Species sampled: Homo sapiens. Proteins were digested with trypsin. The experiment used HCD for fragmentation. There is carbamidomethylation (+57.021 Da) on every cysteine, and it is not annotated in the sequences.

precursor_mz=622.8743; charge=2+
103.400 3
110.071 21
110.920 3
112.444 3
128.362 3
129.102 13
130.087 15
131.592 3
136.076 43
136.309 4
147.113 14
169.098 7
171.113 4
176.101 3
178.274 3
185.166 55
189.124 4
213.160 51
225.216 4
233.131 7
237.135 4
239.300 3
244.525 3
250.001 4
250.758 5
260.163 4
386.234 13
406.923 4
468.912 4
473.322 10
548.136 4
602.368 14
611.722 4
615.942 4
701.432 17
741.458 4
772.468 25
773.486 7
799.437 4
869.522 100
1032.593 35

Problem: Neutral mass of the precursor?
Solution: With 1.00728 as the proton mass, (m/z − 1.00728) × 2 = 1243.734 Da.

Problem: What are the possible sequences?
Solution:
  VIYPAVEGRIK, probability 0.99

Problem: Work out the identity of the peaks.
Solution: 147.113 y1; 473.322 y4; 602.368 y5; 701.432 y6; 772.468 y7; 869.522 y8; 1032.593 y9; 213.160 b2; 129.102 y1-H2O; 130.087 y1-NH3; 185.166 a2; 169.098 PA internal; 171.113 AV internal; 136.076 Imm-Y

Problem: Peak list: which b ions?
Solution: b2.